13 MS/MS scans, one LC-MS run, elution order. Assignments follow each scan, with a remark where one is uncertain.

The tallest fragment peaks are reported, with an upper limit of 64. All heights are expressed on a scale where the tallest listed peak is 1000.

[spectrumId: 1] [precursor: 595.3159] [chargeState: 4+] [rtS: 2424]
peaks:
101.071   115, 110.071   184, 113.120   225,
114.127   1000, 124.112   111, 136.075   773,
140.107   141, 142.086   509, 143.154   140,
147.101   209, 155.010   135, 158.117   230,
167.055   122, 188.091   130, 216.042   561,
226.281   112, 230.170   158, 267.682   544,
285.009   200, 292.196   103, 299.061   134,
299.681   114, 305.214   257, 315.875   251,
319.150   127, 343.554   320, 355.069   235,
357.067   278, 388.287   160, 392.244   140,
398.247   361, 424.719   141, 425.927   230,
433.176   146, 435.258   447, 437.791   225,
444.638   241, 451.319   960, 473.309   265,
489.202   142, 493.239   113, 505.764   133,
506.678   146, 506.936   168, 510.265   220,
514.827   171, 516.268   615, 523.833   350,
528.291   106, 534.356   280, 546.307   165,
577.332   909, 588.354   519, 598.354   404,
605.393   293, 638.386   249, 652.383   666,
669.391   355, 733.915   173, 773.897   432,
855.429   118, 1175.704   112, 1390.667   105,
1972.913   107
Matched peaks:
imm Q	101.071
imm H	110.071
imm Y	136.075
imm Y(ph)	216.042
y2-CH4SO++	267.682
b2+++	292.196
y2++	299.681
cleaved tag	305.214
b3+++	315.875
b6+++	435.258
b2++	437.791
y1	451.319
b3++	473.309
b4-H2O++	514.827
b7+++	516.268
b4++	523.833
y2-CH4SO	534.356
b5++	588.354
y2	598.354
y3-CH4SO	605.393
b6++	652.383
y3	669.391
b7++	773.897
b8++	855.429
b5	1175.704
Sequence: (tmtpro)-HK(tmtpro)ATEQY(ph)YAM(ox)K(tmtpro)
Reliability: leaning
Other possibilities: (tmtpro)-HK(tmtpro)ATEQYY(ph)AM(ox)K(tmtpro), doubtful

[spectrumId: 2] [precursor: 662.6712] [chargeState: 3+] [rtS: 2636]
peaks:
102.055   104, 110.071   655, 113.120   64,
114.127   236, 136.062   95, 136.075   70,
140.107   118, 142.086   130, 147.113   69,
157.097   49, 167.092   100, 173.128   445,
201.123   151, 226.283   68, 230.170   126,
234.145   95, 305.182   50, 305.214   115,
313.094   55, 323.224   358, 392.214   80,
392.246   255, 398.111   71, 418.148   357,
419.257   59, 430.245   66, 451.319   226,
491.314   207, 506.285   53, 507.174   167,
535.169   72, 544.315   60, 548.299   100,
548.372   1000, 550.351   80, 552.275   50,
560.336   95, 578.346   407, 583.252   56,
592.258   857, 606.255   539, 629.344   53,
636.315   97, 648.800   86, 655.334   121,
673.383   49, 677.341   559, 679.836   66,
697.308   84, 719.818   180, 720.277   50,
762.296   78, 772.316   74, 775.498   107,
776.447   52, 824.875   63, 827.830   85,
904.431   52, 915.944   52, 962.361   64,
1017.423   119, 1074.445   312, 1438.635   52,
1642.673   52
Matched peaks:
imm E	102.055
imm H	110.071
imm Y	136.075
cleaved tag	305.214
int(PY(ph)G)	398.111
b1	419.257
y1	451.319
int(PY(ph)GH)	535.169
b2	548.299
y2	548.372
b7++	606.255
y8++	655.334
b3	677.341
b9++	719.818
int(PY(ph)GHLN)	762.296
y4	775.498
b5	1017.423
b6	1074.445
b9	1438.635
Sequence: (tmtpro)-NEEPY(ph)GHLNPK(tmtpro)
Reliability: confident

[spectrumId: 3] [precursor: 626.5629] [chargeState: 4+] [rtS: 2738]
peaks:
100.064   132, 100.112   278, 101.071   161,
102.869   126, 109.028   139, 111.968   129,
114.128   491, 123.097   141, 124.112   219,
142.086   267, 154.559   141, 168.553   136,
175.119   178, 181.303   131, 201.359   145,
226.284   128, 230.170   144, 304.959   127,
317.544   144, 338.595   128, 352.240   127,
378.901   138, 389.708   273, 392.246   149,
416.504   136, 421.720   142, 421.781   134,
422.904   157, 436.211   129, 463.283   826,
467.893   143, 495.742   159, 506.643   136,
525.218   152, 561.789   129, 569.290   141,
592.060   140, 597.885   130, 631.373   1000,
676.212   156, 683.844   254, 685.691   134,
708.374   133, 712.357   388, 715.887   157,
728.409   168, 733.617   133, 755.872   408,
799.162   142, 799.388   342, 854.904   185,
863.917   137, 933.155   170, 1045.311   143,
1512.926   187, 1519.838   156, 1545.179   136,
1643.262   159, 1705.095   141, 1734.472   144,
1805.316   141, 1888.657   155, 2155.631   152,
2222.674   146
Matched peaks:
imm Q	101.071
b1	392.246
b2	463.283
b4	631.373
y8++	683.844
y9++	712.357
y10++	755.872
y11++	799.388
y12-NH3++	854.904
Sequence: (tmtpro)-SAPAM(ox)QSSGSFNY(ph)ARPK(tmtpro)
Reliability: fairly confident

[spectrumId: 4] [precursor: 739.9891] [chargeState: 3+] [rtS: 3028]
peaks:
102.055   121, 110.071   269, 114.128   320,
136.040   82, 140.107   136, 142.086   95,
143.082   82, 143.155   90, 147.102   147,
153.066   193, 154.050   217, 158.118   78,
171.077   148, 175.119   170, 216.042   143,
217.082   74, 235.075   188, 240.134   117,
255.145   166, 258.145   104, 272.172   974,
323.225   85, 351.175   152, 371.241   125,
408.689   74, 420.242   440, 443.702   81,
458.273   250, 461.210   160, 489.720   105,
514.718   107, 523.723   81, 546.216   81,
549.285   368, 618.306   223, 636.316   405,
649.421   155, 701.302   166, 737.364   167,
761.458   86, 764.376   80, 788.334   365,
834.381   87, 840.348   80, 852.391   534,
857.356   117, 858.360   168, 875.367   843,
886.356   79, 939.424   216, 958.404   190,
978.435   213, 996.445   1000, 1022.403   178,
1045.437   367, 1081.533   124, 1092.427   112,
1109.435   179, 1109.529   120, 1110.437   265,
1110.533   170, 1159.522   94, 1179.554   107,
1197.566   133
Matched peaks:
imm E	102.055
y1	175.119
imm Y(ph)	216.042
int(ES)	217.082
int(SM(ox))	235.075
int(SGL-H2O)	240.134
y2-NH3	255.145
int(SGL)	258.145
y2	272.172
y3	371.241
b1	420.242
y4	458.273
y9-H2O++	546.216
b2	549.285
b3-H2O	618.306
b3	636.316
y5	701.302
b4	737.364
y6	788.334
b5-H2O	834.381
b5	852.391
y7-H2O	857.356
y7	875.367
b6	939.424
y8-CH4SO	958.404
b7-H2O	978.435
b7	996.445
y8	1022.403
y9-CH4SO	1045.437
a8	1081.533
y9	1109.435
b8	1109.529
Sequence: (tmtpro)-DESTDSGLSM(ox)SSY(ph)SVPR
Reliability: confident

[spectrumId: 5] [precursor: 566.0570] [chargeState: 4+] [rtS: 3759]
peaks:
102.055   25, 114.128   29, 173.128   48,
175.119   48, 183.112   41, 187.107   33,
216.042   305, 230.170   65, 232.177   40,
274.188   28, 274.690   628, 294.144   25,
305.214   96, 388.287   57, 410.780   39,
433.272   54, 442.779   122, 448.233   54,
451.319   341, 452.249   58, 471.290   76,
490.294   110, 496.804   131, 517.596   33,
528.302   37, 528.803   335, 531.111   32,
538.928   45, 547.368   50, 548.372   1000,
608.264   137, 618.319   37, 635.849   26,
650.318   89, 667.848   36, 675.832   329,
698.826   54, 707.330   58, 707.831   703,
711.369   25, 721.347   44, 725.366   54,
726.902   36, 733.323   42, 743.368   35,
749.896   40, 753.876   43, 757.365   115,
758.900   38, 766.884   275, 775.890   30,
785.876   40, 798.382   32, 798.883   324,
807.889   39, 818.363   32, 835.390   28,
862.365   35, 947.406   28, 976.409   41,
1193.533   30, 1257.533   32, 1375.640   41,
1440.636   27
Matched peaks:
imm Y(ph)	216.042
y2++	274.690
cleaved tag	305.214
b2++	442.779
y1	451.319
b1	452.249
b3++	471.290
b4++	528.803
int(GDY(ph)D)	531.111
y2	548.372
b5++	650.318
b6-H2O++	698.826
b6++	707.831
b7++	757.365
b8-H2O++	798.883
b8++	807.889
Sequence: (tmtpro)-M(ox)K(tmtpro)GDY(ph)DVTVPK(tmtpro)
Reliability: confident

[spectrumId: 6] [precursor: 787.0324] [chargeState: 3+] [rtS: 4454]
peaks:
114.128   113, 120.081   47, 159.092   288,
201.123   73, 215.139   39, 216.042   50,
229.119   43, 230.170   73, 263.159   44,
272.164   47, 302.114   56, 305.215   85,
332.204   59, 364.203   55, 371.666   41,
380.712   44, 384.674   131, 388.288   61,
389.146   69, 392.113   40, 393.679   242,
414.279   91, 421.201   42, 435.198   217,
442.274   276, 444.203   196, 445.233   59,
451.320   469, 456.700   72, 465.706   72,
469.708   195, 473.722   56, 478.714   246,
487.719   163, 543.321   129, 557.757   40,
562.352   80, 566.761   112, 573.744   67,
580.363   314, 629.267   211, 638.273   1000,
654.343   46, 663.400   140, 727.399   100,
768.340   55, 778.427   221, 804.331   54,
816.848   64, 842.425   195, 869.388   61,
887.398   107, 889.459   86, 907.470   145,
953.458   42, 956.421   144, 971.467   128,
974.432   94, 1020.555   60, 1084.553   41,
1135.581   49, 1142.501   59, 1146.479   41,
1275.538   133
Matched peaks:
imm W	159.092
int(DL-CO)	201.123
imm Y(ph)	216.042
int(DL)	229.119
b2-H2O++	263.159
b2++	272.164
int(WD)	302.114
cleaved tag	305.215
y3-CH4SO++	332.204
y3++	364.203
b3-H2O++	384.674
int(SWD)	389.146
int(EDM(ox))	392.113
b3++	393.679
a1	414.279
b4-H2O++	435.198
b1	442.274
b4++	444.203
y1	451.320
b5-H2O++	478.714
b5++	487.719
b2	543.321
y2-H2O	562.352
y2	580.363
b7-H2O++	629.267
b7++	638.273
y3-CH4SO	663.400
y3	727.399
b3-H2O	768.340
y4-CH4SO	778.427
b10++	816.848
y4	842.425
b4-H2O	869.388
b4	887.398
y5-CH4SO	907.470
y5-H2O	953.458
b5-H2O	956.421
y5	971.467
b5	974.432
y6-CH4SO	1020.555
y6	1084.553
y7-CH4SO	1135.581
b6-H2O	1142.501
b7	1275.538
Sequence: (tmtpro)-HTY(ph)TSWDLEDM(ox)EK(tmtpro)
Reliability: confident

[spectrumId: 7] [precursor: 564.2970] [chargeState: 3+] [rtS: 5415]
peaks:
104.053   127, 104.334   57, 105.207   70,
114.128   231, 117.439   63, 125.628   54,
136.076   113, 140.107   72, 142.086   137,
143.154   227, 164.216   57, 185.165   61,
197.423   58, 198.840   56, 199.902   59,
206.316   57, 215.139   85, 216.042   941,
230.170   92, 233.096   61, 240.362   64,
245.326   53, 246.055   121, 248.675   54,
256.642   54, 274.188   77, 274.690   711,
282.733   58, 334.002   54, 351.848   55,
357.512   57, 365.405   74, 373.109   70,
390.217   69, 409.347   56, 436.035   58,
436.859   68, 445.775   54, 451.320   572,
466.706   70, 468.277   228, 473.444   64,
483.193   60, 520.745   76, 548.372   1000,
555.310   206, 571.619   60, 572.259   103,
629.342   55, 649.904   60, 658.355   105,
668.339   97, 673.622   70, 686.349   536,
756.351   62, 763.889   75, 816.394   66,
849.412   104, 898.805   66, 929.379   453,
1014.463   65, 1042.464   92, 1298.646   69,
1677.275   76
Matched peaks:
imm M	104.053
imm Y	136.076
int(LT)	215.139
imm Y(ph)	216.042
y2++	274.690
y1	451.320
b1	468.277
y2	548.372
b2	555.310
a3	658.355
b3-H2O	668.339
b3	686.349
b4	929.379
a5	1014.463
b5	1042.464
Sequence: (tmtpro)-YSMY(ph)LTPK(tmtpro)
Reliability: confident

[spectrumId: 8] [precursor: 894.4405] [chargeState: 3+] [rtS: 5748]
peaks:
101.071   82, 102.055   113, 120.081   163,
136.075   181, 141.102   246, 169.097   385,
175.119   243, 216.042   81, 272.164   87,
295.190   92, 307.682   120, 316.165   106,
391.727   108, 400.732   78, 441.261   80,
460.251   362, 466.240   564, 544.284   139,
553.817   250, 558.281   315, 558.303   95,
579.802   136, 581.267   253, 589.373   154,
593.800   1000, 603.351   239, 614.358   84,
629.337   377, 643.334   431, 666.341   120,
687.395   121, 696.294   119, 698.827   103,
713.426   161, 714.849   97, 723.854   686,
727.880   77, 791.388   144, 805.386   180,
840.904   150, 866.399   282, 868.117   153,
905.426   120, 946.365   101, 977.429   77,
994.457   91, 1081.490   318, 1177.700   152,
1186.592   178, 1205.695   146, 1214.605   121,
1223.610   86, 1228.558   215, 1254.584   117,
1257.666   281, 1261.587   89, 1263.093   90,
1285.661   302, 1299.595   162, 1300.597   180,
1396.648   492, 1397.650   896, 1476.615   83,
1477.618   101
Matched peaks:
imm Q	101.071
imm F	120.081
imm Y	136.075
int(PA-CO)	141.102
int(PA)	169.097
y1	175.119
imm Y(ph)	216.042
b2++	295.190
int(PAF)	316.165
y4	466.240
b6++	558.281
y5	581.267
b2	589.373
b7++	593.800
b8++	643.334
y6	696.294
y13++	698.827
y8	866.399
y9-NH3	977.429
y9	994.457
y10	1081.490
b7	1186.592
y11	1228.558
a8	1257.666
b8	1285.661
y12	1299.595
y12 13C	1300.597
y13	1396.648
Sequence: (tmtpro)-QRPY(ph)SVAVPAFSQGLDDYGAR
Reliability: confident

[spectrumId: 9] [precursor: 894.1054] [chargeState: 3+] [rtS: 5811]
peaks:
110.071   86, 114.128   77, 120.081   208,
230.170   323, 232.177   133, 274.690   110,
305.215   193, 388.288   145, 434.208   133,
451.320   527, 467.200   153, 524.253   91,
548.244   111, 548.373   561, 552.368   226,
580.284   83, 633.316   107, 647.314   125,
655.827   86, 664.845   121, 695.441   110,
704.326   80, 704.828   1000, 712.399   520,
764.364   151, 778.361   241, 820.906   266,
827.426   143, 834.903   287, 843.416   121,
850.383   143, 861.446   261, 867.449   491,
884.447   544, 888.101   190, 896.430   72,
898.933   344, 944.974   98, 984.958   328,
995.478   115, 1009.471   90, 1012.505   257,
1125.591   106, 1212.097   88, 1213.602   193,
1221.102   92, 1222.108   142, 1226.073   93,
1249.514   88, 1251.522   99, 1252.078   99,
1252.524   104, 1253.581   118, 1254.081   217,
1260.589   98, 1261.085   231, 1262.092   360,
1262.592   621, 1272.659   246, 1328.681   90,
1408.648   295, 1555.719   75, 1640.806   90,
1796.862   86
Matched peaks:
imm F	120.081
cleaved tag	305.215
b3++	434.208
y1	451.320
b5-H2O++	524.253
b1	548.244
y2	552.368
b7++	647.314
b8++	704.828
y3	712.399
b9++	778.361
y4	827.426
b10++	834.903
b3-NH3	850.383
precursor-H3PO4+++	861.446
y5	884.447
precursor-H2O+++	888.101
b11++	898.933
b13++	984.958
y6-NH3	995.478
y6	1012.505
y7	1125.591
y8	1272.659
b8	1408.648
b9	1555.719
b11	1796.862
Sequence: (tmtpro)-Y(ph)YRPTEVDFLQGDC(cam)TK(tmtpro)
Reliability: leaning
Other possibilities: (tmtpro)-YY(ph)RPTEVDFLQGDC(cam)TK(tmtpro), doubtful

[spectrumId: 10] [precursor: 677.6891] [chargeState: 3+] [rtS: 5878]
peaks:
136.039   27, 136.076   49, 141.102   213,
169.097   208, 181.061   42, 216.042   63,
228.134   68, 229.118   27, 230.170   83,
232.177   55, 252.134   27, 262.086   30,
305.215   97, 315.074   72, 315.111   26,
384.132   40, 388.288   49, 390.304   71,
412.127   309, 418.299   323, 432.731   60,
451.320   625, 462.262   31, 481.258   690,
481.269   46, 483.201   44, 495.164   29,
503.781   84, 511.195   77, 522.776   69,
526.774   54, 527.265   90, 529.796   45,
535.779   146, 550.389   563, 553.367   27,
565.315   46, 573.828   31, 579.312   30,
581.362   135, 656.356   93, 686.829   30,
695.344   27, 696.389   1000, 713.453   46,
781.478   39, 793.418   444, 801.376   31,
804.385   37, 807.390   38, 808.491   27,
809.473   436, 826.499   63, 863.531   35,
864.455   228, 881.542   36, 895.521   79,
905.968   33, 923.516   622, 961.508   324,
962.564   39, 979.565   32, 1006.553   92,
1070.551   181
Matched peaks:
imm Y	136.076
int(PA-CO)	141.102
int(PA)	169.097
imm Y(ph)	216.042
int(LN)	228.134
int(DL)	229.118
int(NM(ox))	262.086
cleaved tag	305.215
int(AY(ph))	315.074
a1	390.304
int(PAY(ph))	412.127
b1	418.299
y4++	432.731
y1	451.320
y5++	481.258
int(PAY(ph)V)	511.195
y2	550.389
a2	553.367
b2	581.362
precursor-CH4SO+++	656.356
b3	696.389
a4	781.478
y3	793.418
y10++	807.390
b4	809.473
y4	864.455
a5	895.521
b5	923.516
y5	961.508
b6-CH4SO	1006.553
b6	1070.551
Sequence: (tmtpro)-LYDLNM(ox)PAY(ph)VK(tmtpro)
Reliability: confident

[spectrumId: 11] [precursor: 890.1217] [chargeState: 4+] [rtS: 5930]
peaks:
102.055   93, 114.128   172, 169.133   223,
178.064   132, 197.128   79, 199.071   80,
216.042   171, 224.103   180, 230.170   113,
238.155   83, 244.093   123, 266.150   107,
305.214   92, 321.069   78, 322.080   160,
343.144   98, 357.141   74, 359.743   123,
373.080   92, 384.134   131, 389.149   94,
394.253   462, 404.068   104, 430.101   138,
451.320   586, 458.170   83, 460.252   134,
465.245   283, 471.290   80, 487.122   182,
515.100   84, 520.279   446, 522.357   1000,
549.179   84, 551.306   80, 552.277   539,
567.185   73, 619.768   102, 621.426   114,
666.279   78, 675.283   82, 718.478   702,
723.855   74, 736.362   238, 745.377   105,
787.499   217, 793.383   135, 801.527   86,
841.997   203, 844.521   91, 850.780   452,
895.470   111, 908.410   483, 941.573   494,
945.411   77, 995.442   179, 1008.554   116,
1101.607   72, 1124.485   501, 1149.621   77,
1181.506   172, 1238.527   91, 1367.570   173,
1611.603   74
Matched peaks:
imm E	102.055
int(PV-CO)	169.133
int(PV)	197.128
imm Y(ph)	216.042
int(EGG)	244.093
cleaved tag	305.214
int(C(cam)C(cam))	321.069
int(PGS(ph))	322.080
int(PSGD)	357.141
y4++	359.743
int(EY(ph))	373.080
int(LDC(cam))	389.149
y5-H3PO4++	394.253
int(Y(ph)C(cam))	404.068
int(GEY(ph))	430.101
y1	451.320
b1	465.245
y7-H3PO4++	471.290
int(GGEY(ph))	487.122
y7++	520.279
y2	522.357
int(LDC(cam)C(cam))	549.179
y8-H3PO4++	551.306
b2	552.277
y3	621.426
y4	718.478
b4	736.362
y11-H3PO4++	745.377
y5-H3PO4	787.499
b5	793.383
y6-H3PO4	844.521
b6	908.410
y7-H3PO4	941.573
b7	995.442
y8-H3PO4	1101.607
b8	1124.485
b9	1181.506
b10	1238.527
b11	1367.570
Sequence: (tmtpro)-C(cam)SPSGDSEGGEY(ph)C(cam)SILDC(cam)C(cam)PGS(ph)PVAK(tmtpro)
Reliability: leaning
Other possibilities: (tmtpro)-C(cam)SPSGDSEGGEYC(cam)S(ph)ILDC(cam)C(cam)PGS(ph)PVAK(tmtpro), doubtful

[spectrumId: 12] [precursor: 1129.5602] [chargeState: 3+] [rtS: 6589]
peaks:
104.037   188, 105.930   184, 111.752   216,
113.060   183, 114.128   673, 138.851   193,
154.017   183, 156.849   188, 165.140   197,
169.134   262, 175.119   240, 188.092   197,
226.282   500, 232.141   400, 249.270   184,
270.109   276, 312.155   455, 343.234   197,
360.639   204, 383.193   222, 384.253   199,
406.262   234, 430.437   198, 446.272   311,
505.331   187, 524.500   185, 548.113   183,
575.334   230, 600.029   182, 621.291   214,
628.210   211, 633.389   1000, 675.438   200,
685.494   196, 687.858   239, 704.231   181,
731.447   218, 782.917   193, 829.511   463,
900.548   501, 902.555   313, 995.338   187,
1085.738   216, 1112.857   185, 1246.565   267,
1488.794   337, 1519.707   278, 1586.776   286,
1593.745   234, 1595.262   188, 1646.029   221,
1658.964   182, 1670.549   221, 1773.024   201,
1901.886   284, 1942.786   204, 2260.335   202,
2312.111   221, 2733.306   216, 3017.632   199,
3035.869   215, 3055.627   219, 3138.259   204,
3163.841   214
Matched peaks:
y1	175.119
y2	232.141
int(GPD)	270.109
int(PVD)	312.155
int(PDGL)	383.193
b1	406.262
y4	446.272
b2	505.331
b3	633.389
b5	829.511
b6	900.548
Sequence: (tmtpro)-TVQPVAM(ox)GPDGLPVDASSVSNNY(ph)IQTLGR
Reliability: fairly confident

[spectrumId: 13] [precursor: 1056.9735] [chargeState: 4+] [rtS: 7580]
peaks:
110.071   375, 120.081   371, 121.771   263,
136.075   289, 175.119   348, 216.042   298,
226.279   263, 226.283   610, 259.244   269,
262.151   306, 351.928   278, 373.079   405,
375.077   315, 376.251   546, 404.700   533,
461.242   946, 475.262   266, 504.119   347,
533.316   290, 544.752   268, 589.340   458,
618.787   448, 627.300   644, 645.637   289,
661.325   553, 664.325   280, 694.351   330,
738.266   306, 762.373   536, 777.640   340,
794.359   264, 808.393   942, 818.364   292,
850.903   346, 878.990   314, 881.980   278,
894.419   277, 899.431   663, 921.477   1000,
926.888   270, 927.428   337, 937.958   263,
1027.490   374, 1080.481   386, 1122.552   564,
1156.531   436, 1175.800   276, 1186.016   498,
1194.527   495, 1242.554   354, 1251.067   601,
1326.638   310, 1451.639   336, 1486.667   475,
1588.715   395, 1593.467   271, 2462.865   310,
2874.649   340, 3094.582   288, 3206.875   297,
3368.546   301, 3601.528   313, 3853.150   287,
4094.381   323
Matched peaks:
imm H	110.071
imm Y	136.075
y1	175.119
imm Y(ph)	216.042
y2	262.151
int(Y(ph)E)	373.079
int(MY(ph))	375.077
b1	376.251
y4	475.262
int(MY(ph)E)	504.119
y6	661.325
b4	694.351
y7	762.373
y14++	794.359
b5	808.393
y15++	850.903
y16++	894.419
y8	899.431
b6	921.477
y9	1027.490
y19++	1080.481
b8	1122.552
y10	1156.531
y21-NH3++	1186.016
y21++	1194.527
y22-NH3++	1242.554
y22++	1251.067
y12	1326.638
y13	1486.667
Sequence: (tmtpro)-AM(ox)NGNLSNMY(ph)EVLNNNEESLTC(cam)GIEQHTGENVSR
Reliability: confident

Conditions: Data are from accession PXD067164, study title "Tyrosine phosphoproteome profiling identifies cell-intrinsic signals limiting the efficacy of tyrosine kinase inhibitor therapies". Sample organism: Homo sapiens. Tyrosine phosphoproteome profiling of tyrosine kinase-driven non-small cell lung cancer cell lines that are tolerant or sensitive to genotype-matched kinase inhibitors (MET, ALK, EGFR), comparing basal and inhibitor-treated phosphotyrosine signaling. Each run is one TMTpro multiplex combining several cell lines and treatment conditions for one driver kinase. Sample conditions: material: cultured cancer cells; medium: RPMI-1640 with 10% FBS; extract: phosphotyrosine peptide immunoprecipitation then Fe-NTA enrichment. Digestion: trypsin. Tandem mass spectra were obtained on Orbitrap Exploris 480 by means of HCD fragmentation.